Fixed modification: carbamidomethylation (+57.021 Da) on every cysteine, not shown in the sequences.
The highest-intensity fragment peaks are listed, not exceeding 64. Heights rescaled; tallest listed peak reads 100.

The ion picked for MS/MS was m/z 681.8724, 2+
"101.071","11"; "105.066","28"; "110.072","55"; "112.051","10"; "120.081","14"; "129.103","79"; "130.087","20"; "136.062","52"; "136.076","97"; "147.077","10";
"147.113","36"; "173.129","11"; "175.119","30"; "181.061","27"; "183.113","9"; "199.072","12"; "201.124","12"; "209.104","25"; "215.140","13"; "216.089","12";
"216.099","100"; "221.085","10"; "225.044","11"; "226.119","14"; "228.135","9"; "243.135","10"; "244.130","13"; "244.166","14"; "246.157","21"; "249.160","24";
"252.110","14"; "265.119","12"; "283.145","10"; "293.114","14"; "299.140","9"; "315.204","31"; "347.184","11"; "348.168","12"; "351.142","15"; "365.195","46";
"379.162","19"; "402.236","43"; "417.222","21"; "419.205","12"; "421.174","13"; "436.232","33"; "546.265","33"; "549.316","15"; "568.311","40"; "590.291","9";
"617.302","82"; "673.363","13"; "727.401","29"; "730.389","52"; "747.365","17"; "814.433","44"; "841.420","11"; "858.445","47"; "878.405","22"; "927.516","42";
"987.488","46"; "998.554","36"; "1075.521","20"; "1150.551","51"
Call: INHAISPLDSPAK [very high, 99%]
Modified residues: none; Elemental formula: C60H99N17O19; Calculated monoisotopic mass: 1361.7303 Da; Error: -0.0 ppm; Backbone bonds with an ion: 8 of 12; Residues whose order the peaks leave open: I1-N2, P7-D9, P11-A12
Peak assignments:
imm. H	110.072
y1-H2O	129.103
y1-NH3	130.087
y1	147.113
y2-NH3	201.124
b2	228.135
y3	315.204
b3-H2O	347.184
b3-NH3	348.168
b3	365.195
y4	402.236
b4-NH3	419.205
b4	436.232
b5	549.316
y11^2+	568.311
precursor-NH3^2+	673.363
y7	727.401
y8	814.433
y9	927.516
y10	998.554

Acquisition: Experimental condition: organism: mouse cecal microbiota; treatment: 100% U-13C glucose labelling; medium: deoxygenated M9 medium with 0.3 g/L sodium thioglycolate; setting: anaerobic incubation. Digested with trypsin. Acquisition details: instrument Orbitrap Fusion Lumos, fragmentation HCD.